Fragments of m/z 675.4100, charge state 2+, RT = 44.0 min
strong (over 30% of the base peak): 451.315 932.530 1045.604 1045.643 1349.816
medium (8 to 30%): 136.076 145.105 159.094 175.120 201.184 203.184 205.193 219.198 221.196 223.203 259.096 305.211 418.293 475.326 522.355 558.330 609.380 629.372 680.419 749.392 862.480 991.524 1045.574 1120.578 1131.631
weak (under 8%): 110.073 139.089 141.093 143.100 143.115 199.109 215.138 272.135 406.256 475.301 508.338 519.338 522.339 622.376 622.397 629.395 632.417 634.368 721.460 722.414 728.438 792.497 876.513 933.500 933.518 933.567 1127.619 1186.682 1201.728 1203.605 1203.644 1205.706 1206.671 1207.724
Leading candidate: [iTRAQ8plex]-LGFVAGVINR (very strong)
Modifications: an iTRAQ 8-plex tag on the N-terminus
Elemental formula: C55[13C]7H104N17[15N]O15
Calculated mass: 1348.8134 Da
Explained intensity: 32%
Cleavages seen: 6 of 9
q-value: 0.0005
Source protein: V-type proton ATPase subunit a (ATP6V0A1, A0ABI7X4V1)
Residues the ladder does not order: G6-N9
Peak identities: y1+ at 175.120, y2-NH3+ at 272.135, tag ion at 305.211, b1+ at 418.293, b2+ at 475.326, y5+ at 558.330, b3+ at 622.376, y6+ at 629.372, b4+ at 721.460, y7+ at 728.438, b5+ at 792.497, y9+ at 932.530, p+ at 1349.816

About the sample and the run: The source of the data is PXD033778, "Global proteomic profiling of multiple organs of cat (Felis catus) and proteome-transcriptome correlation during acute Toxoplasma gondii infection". Sample organism: Felis catus. Cats were orally infected with Toxoplasma gondii PRU cysts or given PBS, and six organs were harvested on day 7 post-infection. iTRAQ 8-plex proteomics compared infected and control cats in each organ. Experimental condition: time: 7 days post-infection. The protein sample was treated with trypsin for digestion. The spectra were recorded on TripleTOF 5600.